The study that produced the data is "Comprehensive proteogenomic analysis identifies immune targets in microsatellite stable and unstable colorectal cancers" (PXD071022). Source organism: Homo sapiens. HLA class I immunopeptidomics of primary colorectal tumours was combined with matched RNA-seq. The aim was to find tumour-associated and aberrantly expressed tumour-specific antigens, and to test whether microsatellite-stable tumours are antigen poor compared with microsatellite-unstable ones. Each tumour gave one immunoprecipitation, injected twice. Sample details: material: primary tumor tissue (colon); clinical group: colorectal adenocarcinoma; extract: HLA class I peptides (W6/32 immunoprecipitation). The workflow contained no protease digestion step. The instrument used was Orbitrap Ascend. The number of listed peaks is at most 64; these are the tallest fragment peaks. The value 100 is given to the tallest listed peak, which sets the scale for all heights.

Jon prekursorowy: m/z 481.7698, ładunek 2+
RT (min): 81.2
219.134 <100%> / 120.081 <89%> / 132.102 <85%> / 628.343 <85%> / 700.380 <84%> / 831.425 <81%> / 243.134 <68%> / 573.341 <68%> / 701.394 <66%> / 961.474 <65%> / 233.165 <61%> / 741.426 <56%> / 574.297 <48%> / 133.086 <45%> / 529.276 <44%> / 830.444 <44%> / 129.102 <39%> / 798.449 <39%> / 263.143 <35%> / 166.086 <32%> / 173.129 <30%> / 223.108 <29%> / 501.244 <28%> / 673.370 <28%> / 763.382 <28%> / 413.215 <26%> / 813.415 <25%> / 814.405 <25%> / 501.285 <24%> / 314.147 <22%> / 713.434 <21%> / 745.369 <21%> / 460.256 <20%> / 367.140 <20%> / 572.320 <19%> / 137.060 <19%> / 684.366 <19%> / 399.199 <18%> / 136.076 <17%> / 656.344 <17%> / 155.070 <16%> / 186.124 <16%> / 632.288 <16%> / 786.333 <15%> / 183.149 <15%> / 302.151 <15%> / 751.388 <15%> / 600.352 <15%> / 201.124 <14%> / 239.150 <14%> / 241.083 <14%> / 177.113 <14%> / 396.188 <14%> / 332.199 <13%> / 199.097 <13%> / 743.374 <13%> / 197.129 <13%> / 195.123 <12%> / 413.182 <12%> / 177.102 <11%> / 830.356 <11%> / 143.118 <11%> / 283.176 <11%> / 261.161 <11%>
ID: FIAQNVASL
Estimated probability: 99%
Modifications: none
Chemical formula: C44H71N11O13
Precursor mass error: +1.8 ppm
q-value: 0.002
Protein: E3 ubiquitin-protein ligase UBR4 (UBR4, Q5T4S7)
Taxon: Homo sapiens
Observed mass: 961.525 Da
Residues whose order the peaks leave open: F1-I2
Fragment annotation: y1 = 132.102; y2 = 219.134; b2 = 261.161; b3 = 332.199; b4 = 460.256; b5 = 574.297; b6 = 673.370; y2-H2O = 201.124; y7-H2O = 684.366; b6-NH3 = 656.344; b8-NH3 = 814.405; a2 = 233.165; internal-AQN = 314.147; internal-AQNV = 413.215; immonium F = 120.081